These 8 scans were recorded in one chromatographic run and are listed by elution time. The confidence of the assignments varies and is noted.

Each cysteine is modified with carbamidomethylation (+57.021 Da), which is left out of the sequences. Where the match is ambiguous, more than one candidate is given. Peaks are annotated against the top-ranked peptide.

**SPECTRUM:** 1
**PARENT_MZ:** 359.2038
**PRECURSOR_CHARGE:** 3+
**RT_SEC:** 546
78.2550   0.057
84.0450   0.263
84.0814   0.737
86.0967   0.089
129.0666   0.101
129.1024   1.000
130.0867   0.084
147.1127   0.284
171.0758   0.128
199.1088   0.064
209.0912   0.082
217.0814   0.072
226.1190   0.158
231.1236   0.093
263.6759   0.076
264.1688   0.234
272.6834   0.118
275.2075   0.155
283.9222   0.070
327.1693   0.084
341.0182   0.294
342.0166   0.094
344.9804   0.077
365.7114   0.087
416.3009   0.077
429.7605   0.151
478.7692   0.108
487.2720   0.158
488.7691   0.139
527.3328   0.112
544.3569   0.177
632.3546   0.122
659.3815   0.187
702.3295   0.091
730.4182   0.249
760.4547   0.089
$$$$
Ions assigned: y1-H2O (129.10), imm(K-NH3) (84.08), y1 (147.11), imm(E-H2O) (84.05), y2 (275.21), y8++ (488.77), y5 (632.35), y6 (760.45), imm(L/I) (86.10), y1-NH3 (130.09)
First choice: VTDKEIDKK (0.90)
Calculated mass: 1074.5921 Da
From protein: Foldase protein PrsA (prsA, A0ABM5LUI5)
Observed mass: 1074.590 Da
Stretches of unproven order: T2-D3, E5-D7
Probable co-eluting peptide: TDKADQLRK (3+, m/z 358.87): b2 (217.08), y3 (416.30), y4 (544.36), y5 (659.38), y6 (730.42)

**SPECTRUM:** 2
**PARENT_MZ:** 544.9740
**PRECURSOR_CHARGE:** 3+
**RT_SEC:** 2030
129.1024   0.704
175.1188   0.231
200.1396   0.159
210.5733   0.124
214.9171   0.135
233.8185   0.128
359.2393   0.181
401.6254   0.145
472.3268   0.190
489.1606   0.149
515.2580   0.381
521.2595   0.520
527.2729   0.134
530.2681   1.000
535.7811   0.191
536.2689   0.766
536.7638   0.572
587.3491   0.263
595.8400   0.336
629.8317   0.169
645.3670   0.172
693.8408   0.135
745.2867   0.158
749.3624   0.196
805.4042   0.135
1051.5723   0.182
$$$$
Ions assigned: nothing assigned
First choice: none found
Observed mass: 1631.900 Da

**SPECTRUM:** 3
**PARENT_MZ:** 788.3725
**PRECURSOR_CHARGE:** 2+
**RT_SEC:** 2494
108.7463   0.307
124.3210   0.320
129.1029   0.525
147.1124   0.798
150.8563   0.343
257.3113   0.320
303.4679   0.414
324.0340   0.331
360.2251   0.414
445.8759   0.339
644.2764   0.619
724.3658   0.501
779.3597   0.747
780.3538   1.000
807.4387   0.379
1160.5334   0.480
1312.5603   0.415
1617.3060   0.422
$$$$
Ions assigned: nothing assigned
First choice: unassigned
Observed mass: 1574.730 Da

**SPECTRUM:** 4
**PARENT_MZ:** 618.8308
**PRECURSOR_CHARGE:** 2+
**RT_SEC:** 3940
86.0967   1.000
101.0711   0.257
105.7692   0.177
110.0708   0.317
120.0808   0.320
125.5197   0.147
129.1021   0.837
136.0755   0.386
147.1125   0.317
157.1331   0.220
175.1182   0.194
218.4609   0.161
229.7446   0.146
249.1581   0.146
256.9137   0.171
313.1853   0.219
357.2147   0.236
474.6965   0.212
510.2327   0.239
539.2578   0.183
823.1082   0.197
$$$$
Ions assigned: nothing assigned
First choice: not identified
Observed mass: 1235.647 Da

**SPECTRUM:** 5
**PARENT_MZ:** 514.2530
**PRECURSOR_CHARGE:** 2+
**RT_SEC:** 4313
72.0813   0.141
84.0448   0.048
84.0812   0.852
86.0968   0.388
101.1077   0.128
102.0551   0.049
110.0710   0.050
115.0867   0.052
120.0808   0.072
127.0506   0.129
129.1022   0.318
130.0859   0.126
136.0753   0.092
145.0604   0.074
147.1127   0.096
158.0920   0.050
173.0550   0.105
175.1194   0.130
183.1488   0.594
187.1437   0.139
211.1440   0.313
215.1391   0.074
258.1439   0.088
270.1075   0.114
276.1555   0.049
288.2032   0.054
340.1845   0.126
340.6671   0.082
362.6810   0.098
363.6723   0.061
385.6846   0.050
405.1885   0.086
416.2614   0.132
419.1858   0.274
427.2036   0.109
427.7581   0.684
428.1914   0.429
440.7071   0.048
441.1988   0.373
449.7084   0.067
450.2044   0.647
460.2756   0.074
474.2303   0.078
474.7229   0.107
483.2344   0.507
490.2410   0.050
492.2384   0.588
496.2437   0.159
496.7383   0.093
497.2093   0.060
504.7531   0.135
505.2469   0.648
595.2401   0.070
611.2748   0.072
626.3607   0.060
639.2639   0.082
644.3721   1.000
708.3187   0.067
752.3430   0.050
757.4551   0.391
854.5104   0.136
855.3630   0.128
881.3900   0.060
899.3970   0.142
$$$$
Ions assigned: nothing assigned
First choice: unidentified
Observed mass: 1026.491 Da
Some peaks fit a peptide that may have been co-isolated: GDPLEVQIR (2+, m/z 513.78): b2 (173.06), y1 (175.12), b3 (270.11), y2 (288.20), y3 (416.26), y5 (644.37), y6 (757.46), y7 (854.51)

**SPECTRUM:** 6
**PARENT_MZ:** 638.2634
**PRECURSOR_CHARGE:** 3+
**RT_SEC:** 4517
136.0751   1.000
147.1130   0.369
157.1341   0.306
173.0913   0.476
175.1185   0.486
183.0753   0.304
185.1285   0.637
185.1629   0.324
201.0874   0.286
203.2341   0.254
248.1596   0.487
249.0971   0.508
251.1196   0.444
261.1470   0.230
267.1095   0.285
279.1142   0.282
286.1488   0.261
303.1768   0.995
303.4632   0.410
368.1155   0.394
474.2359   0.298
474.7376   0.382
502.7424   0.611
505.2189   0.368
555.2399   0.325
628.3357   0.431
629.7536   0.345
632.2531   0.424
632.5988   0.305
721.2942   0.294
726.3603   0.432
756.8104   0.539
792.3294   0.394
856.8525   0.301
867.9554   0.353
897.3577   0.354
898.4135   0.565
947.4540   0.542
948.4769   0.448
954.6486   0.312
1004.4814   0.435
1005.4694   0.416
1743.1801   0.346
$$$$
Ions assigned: nothing assigned
First choice: no confident match
Observed mass: 1911.768 Da

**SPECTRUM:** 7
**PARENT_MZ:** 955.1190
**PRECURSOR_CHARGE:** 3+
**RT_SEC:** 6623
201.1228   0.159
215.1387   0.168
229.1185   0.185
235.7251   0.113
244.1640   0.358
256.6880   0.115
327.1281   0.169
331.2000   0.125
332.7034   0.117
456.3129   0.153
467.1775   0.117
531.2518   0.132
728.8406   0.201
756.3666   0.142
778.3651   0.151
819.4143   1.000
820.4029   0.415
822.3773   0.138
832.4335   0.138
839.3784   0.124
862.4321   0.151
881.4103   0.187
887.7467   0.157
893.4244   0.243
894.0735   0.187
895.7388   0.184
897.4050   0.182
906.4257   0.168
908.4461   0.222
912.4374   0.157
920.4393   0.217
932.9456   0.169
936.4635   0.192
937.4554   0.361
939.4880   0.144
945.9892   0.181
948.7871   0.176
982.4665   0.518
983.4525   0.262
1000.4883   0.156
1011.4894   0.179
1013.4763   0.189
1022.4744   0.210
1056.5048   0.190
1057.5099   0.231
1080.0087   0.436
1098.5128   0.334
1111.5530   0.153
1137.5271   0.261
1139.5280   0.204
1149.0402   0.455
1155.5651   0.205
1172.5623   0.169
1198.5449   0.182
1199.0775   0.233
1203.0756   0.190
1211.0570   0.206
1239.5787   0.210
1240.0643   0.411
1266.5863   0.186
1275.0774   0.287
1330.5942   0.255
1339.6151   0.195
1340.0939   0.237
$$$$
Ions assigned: nothing assigned
First choice: unknown
Observed mass: 2862.335 Da

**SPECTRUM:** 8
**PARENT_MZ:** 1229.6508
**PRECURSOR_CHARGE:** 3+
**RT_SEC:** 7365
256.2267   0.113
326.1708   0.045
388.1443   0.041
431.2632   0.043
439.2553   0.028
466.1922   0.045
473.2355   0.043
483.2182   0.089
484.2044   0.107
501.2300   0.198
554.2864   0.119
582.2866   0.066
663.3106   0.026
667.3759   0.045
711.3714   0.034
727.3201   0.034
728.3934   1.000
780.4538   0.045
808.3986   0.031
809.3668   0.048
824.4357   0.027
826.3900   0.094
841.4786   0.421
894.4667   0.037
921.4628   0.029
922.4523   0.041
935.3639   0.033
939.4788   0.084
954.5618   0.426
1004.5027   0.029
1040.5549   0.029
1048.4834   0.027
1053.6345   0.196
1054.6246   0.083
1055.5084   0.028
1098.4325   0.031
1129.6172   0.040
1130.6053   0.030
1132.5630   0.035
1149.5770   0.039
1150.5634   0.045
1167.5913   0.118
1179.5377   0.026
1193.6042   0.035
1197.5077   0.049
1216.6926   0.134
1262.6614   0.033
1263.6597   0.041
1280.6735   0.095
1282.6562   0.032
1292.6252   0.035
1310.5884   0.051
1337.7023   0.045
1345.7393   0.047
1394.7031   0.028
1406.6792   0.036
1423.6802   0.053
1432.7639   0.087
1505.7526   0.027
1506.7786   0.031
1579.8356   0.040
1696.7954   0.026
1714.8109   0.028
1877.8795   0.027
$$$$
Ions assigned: nothing assigned
First choice: unidentified
Observed mass: 3685.931 Da

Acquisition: The sample was prepared from Bacillus atrophaeus ATCC 9372. Recorded for this sample: strain: ATCC 9372; material: spores; extract: SDS-PAGE single band, trypsin digest. Proteolytic enzyme: trypsin. The data come from Q Exactive HF.